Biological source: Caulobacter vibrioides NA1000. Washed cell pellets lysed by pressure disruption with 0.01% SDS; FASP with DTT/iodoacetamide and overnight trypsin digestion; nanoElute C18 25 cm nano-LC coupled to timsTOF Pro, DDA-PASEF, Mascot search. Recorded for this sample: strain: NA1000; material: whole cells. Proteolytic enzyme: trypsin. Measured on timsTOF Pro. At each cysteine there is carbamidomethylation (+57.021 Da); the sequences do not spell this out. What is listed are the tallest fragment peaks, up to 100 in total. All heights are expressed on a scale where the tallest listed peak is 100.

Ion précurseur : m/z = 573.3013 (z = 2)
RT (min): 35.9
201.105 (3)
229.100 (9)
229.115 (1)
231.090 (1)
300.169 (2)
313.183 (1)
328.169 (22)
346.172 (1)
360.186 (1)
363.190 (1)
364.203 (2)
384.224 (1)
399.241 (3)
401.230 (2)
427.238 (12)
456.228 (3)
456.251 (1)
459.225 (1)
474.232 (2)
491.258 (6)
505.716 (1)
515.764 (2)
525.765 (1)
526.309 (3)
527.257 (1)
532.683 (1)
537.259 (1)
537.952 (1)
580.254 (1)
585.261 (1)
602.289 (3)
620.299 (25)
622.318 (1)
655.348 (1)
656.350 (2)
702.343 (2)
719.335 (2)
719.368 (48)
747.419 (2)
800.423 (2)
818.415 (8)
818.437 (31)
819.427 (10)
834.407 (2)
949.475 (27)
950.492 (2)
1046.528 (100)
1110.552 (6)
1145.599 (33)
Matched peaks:
491.26,y4
620.30,y5 +E
719.37,y6 +V
360.19,y6^2
818.44,y7 +V
949.48,y8 +M
1046.53,y9 +P
328.17,b3 +VPM
427.24,b4 +V
526.31,b5 +V
655.35,b6 +E
346.17,y3-NH3
474.23,y4-NH3
602.29,y5-H2O
702.34,y6-NH3
800.42,y7-H2O
399.24,a4
1145.60,p
201.11,internal-PM-CO
229.10,internal-PM
459.23,internal-MVVE
Peptide: VPMVVEQTSR - 99%
Modifications: none
Molecular formula: C48H84N14O16S
Intensity explained: 85%
Bonds covered: 6 of 9
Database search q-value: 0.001
Precursor neutral mass: 1144.588 Da
Peptide ends: one end was not made by the enzyme
Order not fixed by the main ion series: Q7-R10